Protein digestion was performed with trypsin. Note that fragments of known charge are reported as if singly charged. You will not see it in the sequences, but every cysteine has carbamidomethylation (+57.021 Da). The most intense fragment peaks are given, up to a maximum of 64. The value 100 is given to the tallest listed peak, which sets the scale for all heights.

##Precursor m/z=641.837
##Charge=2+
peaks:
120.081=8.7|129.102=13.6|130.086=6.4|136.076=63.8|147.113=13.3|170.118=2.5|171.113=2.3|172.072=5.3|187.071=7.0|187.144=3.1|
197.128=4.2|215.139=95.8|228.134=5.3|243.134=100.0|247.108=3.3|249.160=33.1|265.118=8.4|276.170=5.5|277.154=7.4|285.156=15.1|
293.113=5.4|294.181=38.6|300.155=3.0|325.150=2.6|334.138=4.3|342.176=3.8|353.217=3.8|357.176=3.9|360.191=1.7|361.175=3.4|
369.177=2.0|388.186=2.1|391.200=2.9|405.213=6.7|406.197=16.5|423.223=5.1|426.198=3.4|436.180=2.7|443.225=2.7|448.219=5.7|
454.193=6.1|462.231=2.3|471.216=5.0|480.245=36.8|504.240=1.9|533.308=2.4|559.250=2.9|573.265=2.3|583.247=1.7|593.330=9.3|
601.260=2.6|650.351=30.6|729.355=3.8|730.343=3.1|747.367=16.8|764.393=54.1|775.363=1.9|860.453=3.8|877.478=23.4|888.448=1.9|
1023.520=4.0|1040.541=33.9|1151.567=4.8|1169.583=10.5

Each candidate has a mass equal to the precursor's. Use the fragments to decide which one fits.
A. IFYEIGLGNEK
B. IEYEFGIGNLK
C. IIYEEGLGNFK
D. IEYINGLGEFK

It is D, IEYINGLGEFK. Series b and y, matched ions: 2 for A, 6 for B, 4 for C and 13 for D.

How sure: very high, 99%
Ions assigned: 243.134 b2; 215.139 a2; 136.076 imm. Y; 764.393 y7; 294.181 y2; 480.245 y4; 1040.541 y9; 650.351 y6; 877.478 y8; 747.367 y7-NH3; 406.197 b3; 285.156 int. ING; 129.102 y1-H2O; 147.113 y1; 1169.583 y10; 593.330 y5; 120.081 imm. F; 265.118 int. EY-CO; 277.154 y2-NH3; 187.071 int. GE; 405.213 y3-H2O; 130.086 y1-NH3; 448.219 int. YING; 276.170 y2-H2O; 293.113 int. EY; 172.072 int. NG; 228.134 int. IN; 423.223 y3; 1151.567 y10-H2O; 334.138 int. GEF; 1023.520 y9-NH3; 357.176 int. GLGE; 342.176 int. NGLG; 860.453 b8; 300.155 int. LGE; 391.200 int. YIN; 171.113 int. GL; 462.231 y4-H2O; 388.186 b3-H2O